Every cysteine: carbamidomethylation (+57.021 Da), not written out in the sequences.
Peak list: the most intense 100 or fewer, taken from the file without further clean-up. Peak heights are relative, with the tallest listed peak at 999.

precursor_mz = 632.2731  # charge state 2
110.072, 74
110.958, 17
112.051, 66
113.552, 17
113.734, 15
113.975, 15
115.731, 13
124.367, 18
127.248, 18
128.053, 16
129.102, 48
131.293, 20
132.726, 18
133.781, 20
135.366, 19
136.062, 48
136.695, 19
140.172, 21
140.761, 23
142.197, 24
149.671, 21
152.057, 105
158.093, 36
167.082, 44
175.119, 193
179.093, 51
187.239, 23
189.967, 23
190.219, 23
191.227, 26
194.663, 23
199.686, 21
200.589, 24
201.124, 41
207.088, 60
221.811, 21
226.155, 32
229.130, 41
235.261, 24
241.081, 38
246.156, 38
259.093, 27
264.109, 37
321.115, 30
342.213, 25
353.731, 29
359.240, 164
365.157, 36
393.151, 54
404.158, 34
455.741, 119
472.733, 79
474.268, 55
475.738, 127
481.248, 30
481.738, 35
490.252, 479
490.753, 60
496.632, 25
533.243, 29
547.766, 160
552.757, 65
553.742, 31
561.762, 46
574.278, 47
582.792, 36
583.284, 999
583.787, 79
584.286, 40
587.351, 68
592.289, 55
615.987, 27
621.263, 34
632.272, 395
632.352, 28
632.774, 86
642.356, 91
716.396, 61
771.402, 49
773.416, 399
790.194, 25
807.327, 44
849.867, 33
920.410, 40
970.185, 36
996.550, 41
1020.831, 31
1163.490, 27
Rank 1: ADS[Phospho]HGELDLAR (prob. 0.99)
Elemental formula: C48H79N16O22P
Theoretical neutral mass: 1262.5292 Da
Share of listed intensity explained: 62%
Cleavages seen: 8 of 10
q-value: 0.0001
Precursor neutral mass: 1262.532 Da
Annotated peaks:
  110.072 H immonium
  158.093 y1-NH3
  175.119 y1
  229.130 y2-NH3
  246.156 y2
  342.213 y3-NH3
  359.240 y3
  393.151 b4-H3PO4
  455.741 y8^2
  474.268 y4
  490.252 y9-H3PO4^2
  490.753 y9-H3PO4^2 iso1
  547.766 y10-H3PO4^2
  583.284 precursor-H3PO4^2
  583.787 precursor-H3PO4^2 iso1
  584.286 precursor-H3PO4^2 iso2
  587.351 y5
  632.272 precursor^2
  632.774 precursor^2 iso1
  716.396 y6
  773.416 y7
  807.327 b8-H3PO4
  920.410 b9-H3PO4

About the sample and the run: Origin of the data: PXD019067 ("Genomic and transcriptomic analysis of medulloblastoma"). Sample: Mus musculus. Recorded for this sample: material: cerebellar neural progenitor cells (primary culture); extract: phosphopeptides. For digestion, trypsin was used. Acquisition was done on LTQ Orbitrap Elite.